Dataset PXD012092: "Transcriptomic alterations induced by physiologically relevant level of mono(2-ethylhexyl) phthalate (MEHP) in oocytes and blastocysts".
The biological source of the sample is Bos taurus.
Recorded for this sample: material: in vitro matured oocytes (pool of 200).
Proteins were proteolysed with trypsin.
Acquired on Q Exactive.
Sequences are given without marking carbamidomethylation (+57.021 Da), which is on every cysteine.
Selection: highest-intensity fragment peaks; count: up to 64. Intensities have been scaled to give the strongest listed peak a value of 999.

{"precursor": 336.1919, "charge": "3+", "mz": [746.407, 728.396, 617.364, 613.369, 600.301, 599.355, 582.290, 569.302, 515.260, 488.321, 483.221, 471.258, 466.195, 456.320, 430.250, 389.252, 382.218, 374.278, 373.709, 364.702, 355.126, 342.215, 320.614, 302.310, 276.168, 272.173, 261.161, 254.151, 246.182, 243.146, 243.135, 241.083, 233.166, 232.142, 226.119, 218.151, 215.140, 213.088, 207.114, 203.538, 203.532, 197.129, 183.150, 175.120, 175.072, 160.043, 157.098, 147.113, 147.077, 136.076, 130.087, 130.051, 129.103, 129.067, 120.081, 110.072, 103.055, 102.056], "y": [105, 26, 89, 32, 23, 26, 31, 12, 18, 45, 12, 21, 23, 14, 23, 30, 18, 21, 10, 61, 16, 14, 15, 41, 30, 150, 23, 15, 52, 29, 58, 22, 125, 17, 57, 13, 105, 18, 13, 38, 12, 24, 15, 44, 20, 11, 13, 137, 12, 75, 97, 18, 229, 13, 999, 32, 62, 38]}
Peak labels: 147.113 y1; 246.182 y2; 374.278 y3; 488.321 y4; 617.364 y5; 746.407 y6; 373.709 y6^2; 430.250 y7^2; 261.161 b2; 129.103 y1-H2O; 130.087 y1-NH3; 599.355 y5-H2O; 728.396 y6-H2O; 364.702 y6-H2O^2; 233.166 a2; 215.140 int. LE-CO; 243.135 int. LE; 243.146 int. NK; 342.215 int. NKV; 471.258 int. ENKV; 102.056 imm. E; 120.081 imm. F
Potential peptides:
1) FLEENKVK (secure)
Mods: none; Molecular formula: C46H75N11O14; Mass error: +4.3 ppm; Bonds covered: 7 of 7; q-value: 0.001; Protein: ADP ribosylation factor interacting protein 1 (ARFIP1, F1MAV2); Species: Bos taurus